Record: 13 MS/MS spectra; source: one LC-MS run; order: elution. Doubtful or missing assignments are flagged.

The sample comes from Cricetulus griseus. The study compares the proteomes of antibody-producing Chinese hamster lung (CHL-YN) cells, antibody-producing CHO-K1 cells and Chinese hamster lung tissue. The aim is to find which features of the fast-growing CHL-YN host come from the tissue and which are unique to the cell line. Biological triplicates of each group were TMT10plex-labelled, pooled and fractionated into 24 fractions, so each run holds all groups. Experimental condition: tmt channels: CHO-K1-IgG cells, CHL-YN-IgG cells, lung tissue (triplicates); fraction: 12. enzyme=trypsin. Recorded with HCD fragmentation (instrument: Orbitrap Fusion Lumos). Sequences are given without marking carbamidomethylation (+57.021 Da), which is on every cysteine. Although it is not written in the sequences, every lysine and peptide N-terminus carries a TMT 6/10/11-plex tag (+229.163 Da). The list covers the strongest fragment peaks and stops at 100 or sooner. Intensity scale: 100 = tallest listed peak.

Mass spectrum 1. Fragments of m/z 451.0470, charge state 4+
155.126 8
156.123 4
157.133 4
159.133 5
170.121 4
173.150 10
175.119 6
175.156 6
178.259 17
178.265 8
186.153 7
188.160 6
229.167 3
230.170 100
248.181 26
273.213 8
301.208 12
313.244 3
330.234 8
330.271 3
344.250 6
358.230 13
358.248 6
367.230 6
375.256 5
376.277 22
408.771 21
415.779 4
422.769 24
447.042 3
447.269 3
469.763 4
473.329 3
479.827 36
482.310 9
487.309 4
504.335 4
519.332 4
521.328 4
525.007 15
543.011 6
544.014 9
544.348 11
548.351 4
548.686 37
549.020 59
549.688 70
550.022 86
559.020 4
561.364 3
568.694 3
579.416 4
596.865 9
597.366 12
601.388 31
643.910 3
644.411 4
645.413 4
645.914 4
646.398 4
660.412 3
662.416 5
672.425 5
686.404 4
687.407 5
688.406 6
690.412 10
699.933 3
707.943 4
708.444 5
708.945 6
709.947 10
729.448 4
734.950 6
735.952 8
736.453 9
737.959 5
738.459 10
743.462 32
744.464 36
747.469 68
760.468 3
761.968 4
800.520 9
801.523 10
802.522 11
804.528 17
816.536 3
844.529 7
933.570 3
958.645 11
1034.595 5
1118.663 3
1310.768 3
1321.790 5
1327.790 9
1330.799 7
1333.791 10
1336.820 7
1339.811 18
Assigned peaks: no ion series assigned
Proposed peptides: no peptide assigned

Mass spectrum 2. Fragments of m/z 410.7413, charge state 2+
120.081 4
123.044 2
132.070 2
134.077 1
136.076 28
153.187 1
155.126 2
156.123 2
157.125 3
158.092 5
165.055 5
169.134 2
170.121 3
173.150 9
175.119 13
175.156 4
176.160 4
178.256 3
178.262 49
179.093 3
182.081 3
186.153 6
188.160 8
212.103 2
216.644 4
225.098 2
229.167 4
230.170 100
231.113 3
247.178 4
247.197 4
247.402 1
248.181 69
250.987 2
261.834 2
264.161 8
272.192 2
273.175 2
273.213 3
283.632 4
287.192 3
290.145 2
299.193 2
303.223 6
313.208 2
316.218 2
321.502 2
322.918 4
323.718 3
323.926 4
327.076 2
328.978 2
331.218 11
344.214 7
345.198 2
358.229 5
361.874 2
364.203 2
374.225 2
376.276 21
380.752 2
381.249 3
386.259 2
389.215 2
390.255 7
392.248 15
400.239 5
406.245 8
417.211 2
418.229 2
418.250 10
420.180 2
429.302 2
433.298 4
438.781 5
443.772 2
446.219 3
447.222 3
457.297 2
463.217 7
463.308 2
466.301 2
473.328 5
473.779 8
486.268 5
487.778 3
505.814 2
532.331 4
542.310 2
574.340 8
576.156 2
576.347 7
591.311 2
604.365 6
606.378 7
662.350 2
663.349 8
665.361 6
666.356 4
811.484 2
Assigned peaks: no ion series assigned
Proposed peptides: no confident match

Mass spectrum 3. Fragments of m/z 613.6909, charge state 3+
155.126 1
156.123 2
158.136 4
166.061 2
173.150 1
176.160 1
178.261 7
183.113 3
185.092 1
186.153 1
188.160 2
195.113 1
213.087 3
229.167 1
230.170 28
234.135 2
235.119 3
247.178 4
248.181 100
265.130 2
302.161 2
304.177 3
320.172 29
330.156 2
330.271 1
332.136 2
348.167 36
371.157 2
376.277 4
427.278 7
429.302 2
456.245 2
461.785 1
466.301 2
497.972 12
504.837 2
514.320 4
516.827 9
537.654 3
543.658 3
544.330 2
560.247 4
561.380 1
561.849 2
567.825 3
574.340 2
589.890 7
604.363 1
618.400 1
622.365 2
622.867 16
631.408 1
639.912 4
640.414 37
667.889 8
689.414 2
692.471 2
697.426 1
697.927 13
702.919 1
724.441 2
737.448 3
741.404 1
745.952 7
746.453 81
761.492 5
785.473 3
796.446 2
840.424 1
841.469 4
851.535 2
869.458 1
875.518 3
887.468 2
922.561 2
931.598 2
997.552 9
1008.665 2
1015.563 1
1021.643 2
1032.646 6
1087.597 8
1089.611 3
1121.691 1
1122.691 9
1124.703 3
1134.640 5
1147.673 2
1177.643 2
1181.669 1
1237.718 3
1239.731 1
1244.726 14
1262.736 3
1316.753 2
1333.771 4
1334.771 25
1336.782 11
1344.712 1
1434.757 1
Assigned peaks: no ion series assigned
Proposed peptides: unassigned

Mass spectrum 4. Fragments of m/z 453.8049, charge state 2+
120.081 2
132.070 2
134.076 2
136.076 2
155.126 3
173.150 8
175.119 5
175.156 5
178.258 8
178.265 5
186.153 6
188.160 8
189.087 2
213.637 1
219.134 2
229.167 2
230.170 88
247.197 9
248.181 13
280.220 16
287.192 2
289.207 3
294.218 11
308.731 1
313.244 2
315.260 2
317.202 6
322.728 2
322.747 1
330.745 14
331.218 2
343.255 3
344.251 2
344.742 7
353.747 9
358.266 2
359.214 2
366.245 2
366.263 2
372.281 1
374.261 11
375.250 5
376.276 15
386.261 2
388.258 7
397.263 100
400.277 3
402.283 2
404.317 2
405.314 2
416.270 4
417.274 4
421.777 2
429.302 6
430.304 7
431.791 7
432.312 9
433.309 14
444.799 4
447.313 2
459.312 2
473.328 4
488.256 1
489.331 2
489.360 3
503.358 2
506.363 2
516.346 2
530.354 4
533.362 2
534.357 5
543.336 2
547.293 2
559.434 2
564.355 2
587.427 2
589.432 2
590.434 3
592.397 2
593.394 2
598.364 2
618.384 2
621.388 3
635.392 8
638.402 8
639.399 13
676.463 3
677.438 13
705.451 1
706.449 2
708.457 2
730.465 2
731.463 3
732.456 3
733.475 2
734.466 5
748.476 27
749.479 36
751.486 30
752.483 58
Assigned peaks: no ion series assigned
Proposed peptides: no confident match

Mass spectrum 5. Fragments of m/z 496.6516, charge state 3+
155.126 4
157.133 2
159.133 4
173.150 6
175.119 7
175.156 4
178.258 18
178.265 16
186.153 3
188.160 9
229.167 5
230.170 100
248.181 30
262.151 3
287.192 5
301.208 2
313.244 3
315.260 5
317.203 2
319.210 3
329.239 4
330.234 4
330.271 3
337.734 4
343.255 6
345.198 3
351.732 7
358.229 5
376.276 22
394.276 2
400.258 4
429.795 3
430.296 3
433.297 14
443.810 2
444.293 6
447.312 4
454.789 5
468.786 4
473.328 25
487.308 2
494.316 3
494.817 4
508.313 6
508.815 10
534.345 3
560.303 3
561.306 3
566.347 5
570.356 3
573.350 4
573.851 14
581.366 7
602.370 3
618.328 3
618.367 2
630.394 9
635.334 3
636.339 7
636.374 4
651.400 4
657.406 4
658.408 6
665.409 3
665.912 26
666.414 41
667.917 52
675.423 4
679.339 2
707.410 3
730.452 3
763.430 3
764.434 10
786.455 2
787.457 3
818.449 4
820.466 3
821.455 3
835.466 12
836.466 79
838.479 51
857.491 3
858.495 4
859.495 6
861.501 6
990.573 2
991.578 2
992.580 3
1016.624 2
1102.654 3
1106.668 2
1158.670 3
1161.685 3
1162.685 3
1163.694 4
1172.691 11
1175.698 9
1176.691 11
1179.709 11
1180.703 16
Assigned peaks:
376.276 y1+ +K
473.328 y2+ +P
602.370 y3+ +E
573.350 y6++ +GKE
343.255 b1+ +L
508.313 b5++
315.260 a1+
230.170 intact tag
Proposed peptides:
- LGKEEPK | very low

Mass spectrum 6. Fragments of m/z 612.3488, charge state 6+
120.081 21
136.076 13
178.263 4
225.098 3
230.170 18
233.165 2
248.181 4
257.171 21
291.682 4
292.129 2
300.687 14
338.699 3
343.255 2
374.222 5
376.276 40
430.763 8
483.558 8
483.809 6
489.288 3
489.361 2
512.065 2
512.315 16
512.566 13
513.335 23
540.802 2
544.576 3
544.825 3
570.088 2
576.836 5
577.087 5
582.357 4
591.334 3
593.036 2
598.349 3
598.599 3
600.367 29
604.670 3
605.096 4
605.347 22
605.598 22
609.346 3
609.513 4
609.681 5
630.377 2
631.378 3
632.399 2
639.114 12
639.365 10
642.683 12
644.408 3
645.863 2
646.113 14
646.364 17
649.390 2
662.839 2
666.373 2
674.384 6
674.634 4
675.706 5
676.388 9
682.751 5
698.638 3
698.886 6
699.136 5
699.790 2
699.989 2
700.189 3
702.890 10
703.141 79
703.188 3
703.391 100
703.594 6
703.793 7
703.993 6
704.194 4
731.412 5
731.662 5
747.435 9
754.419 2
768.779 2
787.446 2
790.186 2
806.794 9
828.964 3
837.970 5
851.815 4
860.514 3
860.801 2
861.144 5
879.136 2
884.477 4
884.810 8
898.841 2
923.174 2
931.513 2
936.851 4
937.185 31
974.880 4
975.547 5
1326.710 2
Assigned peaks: no ion series assigned
Proposed peptides: unidentified

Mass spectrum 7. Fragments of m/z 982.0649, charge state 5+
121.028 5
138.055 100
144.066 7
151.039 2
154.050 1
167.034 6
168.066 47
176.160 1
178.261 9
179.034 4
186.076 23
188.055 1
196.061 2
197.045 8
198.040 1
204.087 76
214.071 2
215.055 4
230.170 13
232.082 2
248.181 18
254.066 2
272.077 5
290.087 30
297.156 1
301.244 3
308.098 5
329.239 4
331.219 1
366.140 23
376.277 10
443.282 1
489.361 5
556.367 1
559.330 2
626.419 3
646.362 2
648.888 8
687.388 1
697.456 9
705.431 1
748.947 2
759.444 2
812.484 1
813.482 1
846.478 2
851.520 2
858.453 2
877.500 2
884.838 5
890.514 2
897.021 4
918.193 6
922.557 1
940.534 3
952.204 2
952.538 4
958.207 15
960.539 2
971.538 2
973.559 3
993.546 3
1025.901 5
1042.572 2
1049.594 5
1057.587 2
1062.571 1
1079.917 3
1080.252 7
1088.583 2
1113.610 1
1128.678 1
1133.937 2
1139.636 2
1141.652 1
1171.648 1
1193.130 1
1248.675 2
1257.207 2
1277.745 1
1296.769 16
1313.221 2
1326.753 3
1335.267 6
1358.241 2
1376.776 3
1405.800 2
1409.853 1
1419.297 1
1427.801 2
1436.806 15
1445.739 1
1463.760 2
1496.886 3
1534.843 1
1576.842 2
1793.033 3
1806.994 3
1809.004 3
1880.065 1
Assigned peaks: no ion series assigned
Proposed peptides: none found

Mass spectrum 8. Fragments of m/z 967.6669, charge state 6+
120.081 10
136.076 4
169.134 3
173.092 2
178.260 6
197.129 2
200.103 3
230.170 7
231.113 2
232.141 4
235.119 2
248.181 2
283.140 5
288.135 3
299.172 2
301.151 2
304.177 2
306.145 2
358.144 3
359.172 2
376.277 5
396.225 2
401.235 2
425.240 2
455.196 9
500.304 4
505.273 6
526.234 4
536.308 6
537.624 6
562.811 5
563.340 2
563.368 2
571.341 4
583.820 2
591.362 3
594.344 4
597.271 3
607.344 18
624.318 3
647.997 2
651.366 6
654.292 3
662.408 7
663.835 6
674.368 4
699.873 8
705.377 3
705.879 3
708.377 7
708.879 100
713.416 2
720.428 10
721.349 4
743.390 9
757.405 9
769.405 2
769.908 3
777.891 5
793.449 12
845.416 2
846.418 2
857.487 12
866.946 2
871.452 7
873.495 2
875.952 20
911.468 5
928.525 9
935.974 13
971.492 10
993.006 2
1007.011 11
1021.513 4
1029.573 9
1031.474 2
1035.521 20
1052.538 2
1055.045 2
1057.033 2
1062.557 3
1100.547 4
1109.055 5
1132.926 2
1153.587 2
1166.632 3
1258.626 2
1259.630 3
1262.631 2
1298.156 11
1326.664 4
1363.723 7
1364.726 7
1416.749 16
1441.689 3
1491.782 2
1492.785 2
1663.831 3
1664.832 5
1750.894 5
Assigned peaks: no ion series assigned
Proposed peptides: unidentified
A peptide near this m/z would explain some peaks: YVAVMPPHIGDQPLTGAYTVTLDGR, charge 3, m/z 967.51; its peaks: y2+ 232.141, b3+ 563.340, b4+ 662.408, b5+ 793.449, y10+ 1052.538, y11+ 1153.587, y13+ 1363.723, y14+ 1491.782, y16+ 1663.831

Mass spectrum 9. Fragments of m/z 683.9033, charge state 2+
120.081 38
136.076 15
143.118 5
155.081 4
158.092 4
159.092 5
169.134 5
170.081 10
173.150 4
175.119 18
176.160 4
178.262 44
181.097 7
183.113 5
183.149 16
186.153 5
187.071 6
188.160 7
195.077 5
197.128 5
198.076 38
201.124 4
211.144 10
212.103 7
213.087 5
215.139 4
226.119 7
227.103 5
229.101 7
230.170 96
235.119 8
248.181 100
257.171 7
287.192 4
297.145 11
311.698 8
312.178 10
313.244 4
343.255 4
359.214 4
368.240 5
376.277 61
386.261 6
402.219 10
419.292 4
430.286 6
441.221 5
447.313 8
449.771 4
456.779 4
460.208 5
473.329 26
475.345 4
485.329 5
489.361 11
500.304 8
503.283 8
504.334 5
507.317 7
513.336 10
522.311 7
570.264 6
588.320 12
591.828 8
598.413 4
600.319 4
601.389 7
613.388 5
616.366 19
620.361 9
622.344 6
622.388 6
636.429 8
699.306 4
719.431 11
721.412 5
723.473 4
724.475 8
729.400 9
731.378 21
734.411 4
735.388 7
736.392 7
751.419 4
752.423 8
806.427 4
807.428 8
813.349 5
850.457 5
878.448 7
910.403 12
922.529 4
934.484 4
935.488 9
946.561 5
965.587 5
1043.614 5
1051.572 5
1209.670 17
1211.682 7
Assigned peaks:
376.277 y1+ +K
489.361 y2+ +L
636.429 y3+ +F
965.587 y6+ +LTD
287.192 b1+ +G
402.219 b2+ +D
731.378 b5+ +LTD
878.448 b6+ +F
850.457 a6+
120.081 immonium F
230.170 intact tag
Proposed peptides:
- GDLTDFLK | low
Probably co-isolated: ETQFAQIFEPLHK, charge 3, m/z 682.72; its peaks: y2+ 513.336, b3+ 588.320, y4+ 723.473, b4+ 735.388, b5+ 806.427, b6+ 934.484

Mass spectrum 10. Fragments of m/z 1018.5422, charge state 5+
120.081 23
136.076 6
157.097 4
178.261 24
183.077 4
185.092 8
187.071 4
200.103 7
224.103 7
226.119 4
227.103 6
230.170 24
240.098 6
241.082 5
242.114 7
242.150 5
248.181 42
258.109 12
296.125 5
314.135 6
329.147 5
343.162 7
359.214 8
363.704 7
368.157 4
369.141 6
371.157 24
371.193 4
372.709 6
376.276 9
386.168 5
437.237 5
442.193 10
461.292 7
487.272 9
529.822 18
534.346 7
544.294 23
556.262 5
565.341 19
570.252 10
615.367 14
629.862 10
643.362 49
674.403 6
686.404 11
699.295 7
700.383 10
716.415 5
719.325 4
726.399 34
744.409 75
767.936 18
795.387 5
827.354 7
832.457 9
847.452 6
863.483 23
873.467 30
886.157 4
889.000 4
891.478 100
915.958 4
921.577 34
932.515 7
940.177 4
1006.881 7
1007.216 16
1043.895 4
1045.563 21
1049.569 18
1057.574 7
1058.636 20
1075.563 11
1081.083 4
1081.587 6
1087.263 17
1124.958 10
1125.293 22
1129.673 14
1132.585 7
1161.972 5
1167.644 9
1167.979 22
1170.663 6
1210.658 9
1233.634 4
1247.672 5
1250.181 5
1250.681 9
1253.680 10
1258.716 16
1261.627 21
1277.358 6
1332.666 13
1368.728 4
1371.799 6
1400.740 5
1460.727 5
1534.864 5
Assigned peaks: no ion series assigned
Proposed peptides: no peptide assigned

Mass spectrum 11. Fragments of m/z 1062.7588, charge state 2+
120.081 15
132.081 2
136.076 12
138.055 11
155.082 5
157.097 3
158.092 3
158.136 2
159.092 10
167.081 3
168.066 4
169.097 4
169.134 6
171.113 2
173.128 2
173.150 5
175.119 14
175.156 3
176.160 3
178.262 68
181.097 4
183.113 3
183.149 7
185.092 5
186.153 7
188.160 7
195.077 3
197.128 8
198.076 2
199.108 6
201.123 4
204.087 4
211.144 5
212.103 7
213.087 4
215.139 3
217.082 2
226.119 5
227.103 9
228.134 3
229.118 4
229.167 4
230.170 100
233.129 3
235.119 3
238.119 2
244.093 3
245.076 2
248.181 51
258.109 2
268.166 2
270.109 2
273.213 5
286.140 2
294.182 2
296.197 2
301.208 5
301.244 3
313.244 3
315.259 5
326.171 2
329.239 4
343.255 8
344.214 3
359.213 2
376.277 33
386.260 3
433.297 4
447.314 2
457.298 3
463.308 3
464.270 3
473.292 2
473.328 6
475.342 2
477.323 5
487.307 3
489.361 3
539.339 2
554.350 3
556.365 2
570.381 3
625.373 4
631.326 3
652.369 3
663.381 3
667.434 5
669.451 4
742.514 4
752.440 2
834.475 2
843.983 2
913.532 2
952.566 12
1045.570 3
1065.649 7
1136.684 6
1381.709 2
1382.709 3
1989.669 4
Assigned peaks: no ion series assigned
Proposed peptides: none found

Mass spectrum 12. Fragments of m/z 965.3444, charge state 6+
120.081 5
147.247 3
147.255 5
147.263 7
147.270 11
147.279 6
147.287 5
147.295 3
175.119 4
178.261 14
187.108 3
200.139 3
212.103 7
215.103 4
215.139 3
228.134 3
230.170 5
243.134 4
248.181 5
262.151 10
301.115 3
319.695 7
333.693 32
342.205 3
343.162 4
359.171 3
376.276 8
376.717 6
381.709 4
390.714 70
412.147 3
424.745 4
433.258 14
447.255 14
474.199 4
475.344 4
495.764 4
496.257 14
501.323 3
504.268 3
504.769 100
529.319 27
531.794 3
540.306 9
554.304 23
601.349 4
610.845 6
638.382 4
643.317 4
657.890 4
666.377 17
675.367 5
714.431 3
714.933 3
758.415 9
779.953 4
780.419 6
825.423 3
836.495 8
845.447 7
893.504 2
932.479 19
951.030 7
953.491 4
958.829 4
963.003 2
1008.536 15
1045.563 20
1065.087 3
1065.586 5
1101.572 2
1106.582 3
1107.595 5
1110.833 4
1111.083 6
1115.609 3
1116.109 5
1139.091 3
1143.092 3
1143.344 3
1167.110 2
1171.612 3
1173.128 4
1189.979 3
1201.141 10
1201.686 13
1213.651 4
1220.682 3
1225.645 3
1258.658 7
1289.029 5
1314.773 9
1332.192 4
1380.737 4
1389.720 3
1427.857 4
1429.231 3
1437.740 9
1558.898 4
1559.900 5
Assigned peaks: no ion series assigned
Proposed peptides: unknown

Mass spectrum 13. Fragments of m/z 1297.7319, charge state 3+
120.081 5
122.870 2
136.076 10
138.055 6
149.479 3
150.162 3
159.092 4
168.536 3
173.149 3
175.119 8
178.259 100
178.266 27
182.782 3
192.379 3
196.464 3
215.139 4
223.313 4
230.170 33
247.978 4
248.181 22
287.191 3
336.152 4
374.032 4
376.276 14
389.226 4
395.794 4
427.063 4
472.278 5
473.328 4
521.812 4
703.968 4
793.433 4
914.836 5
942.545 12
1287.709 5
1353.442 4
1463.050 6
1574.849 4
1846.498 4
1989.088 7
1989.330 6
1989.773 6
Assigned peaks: no ion series assigned
Proposed peptides: no peptide assigned